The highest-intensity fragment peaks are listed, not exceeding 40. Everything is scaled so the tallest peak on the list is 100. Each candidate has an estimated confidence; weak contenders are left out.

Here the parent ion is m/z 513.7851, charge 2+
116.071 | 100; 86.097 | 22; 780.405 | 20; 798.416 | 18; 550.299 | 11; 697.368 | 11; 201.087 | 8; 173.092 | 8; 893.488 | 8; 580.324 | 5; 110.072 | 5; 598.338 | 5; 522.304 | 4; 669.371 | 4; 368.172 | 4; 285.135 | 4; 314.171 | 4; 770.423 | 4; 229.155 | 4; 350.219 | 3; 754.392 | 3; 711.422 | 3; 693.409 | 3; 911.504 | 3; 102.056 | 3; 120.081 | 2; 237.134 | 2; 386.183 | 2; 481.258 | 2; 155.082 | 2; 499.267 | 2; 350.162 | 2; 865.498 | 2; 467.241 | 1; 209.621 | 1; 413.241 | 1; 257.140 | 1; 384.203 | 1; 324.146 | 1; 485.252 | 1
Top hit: AEIVHFTLP, 99%
PTMs: none
Monoisotopic mass: 1025.5546 Da
Matched intensity: 90%
Bond coverage: 7 of 8
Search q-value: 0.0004
Species: Homo sapiens
Stretches of unproven order: A1-E2
Assignments:
116.071 | 100 (y1); 86.097 | 22 (imm. L/I); 780.405 | 20 (b7-H2O); 798.416 | 18 (b7); 550.299 | 11 (b5); 697.368 | 11 (b6); 201.087 | 8 (b2); 173.092 | 8 (a2); 893.488 | 8 (b8-H2O); 580.324 | 5 (unassigned); 110.072 | 5 (imm. H); 598.338 | 5 (unassigned); 522.304 | 4 (a5); 669.371 | 4 (a6); 368.172 | 4 (int. HFT-H2O); 285.135 | 4 (int. HF); 314.171 | 4 (b3); 770.423 | 4 (a7); 229.155 | 4 (y2); 350.219 | 3 (int. IVH); 754.392 | 3 (unassigned); 711.422 | 3 (unassigned); 693.409 | 3 (unassigned); 911.504 | 3 (b8); 102.056 | 3 (imm. E); 120.081 | 2 (imm. F); 237.134 | 2 (int. VH); 386.183 | 2 (int. HFT); 481.258 | 2 (unassigned); 155.082 | 2 (unassigned); 499.267 | 2 (int. HFTL); 350.162 | 2 (unassigned); 865.498 | 2 (unassigned); 467.241 | 1 (unassigned); 209.621 | 1 (unassigned); 413.241 | 1 (b4); 257.140 | 1 (int. HF-CO); 384.203 | 1 (int. VHF); 324.146 | 1 (unassigned); 485.252 | 1 (int. VHFT)

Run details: Material from Homo sapiens was analysed. The sample: material: ovarian tumor tissue; clinical group: high-grade serous ovarian carcinoma; extract: MHC class I immunoprecipitated peptides (W6/32). The peptides were analyzed without enzymatic digestion. Instrument = Q Exactive HF.